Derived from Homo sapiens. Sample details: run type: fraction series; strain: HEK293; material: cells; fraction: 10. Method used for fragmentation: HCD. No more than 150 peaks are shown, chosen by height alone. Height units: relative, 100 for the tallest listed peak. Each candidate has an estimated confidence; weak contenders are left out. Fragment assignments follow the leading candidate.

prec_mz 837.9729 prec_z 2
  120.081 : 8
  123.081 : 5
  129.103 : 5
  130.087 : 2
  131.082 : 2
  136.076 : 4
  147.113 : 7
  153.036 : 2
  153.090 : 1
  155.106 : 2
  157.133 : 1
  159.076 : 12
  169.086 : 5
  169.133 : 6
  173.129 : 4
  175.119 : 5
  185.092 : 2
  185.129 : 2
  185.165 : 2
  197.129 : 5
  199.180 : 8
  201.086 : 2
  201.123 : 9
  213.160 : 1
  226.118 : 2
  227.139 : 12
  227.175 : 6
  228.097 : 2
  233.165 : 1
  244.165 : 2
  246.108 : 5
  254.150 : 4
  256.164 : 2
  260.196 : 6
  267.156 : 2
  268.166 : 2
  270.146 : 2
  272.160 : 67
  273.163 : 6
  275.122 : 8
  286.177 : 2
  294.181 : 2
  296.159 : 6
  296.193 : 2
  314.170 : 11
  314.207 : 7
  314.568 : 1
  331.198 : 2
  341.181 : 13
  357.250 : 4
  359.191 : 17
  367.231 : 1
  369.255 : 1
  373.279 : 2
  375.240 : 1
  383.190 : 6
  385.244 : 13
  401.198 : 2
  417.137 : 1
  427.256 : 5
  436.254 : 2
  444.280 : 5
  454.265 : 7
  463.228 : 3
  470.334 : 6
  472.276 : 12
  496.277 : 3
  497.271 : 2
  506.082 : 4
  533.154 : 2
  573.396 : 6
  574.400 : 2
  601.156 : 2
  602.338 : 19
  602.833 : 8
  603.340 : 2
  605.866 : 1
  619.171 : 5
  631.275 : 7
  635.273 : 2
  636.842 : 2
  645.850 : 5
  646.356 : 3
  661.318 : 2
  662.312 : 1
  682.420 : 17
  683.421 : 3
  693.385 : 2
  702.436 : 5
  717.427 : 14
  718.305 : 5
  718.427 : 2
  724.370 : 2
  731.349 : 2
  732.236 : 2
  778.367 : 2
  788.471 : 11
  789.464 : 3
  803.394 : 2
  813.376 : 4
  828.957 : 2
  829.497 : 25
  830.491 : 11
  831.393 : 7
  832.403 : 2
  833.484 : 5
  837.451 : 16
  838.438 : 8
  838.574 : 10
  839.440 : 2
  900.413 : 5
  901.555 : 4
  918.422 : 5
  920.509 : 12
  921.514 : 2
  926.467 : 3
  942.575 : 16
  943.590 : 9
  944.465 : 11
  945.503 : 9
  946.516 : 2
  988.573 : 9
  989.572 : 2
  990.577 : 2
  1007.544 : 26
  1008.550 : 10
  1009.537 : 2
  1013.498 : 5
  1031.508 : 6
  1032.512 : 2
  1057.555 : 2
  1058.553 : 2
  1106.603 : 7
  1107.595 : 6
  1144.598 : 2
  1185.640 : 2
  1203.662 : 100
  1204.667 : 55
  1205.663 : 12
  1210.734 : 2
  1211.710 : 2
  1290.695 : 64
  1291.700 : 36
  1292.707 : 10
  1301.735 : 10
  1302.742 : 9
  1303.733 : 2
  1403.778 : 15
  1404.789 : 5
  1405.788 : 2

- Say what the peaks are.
  y1 +K: 147.113
y2 +L: 260.196
y3 +L: 373.279
y5 +SL: 573.396
y6 +E: 702.436
y7 +M: 833.484
y8 +S: 920.509
y9 +S: 1007.544
y10 +V: 1106.603
y11 +P: 1203.662
y11²⁺: 602.338
y12 +S: 1290.695
y12²⁺: 645.850
y13 +L: 1403.778
b2 +SA: 159.076
b3 +L: 272.160
b4 +L: 385.244
b5 +S: 472.276
y1-H2O: 129.103
y1-NH3: 130.087
y11-H2O: 1185.640
y12-H2O²⁺: 636.842
y13-H2O²⁺: 693.385
b3-H2O: 254.150
b4-H2O: 367.231
b5-H2O: 454.265
a2: 131.082
a3: 244.165
a4: 357.250
a5: 444.280
parent-H2O²⁺: 828.957
int(AL-CO): 157.133
int(PV-CO): 169.133
int(LS-CO): 173.129
int(SP): 185.092
int(AL): 185.129
int(PV): 197.129
int(LL-CO): 199.180
int(LS): 201.123
int(LL): 227.175
int(LLS): 314.207
int(PVSSME): 631.275
b3+i: 273.163
y5+i: 574.400
y12²⁺+i: 646.356
y8+i: 921.514
y9+i: 1008.550
y11+i: 1204.667
y11+2i: 1205.663
y12+i: 1291.700
y12+2i: 1292.707
y13+i: 1404.789
y13+2i: 1405.788

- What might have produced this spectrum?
  SALLSPVSSMESLLLK, 0.99

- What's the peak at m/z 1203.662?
  The peak at m/z 1203.662 is the ion y11, which here means the last 11 residues (PVSSMESLLLK), charge 1+.

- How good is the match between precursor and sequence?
  m/z calculated: 837.9710. Resulting error: +2.3 ppm.

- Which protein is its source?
  HEAT repeat-containing protein 3 (HEATR3, Q7Z4Q2), residues 235 to 250.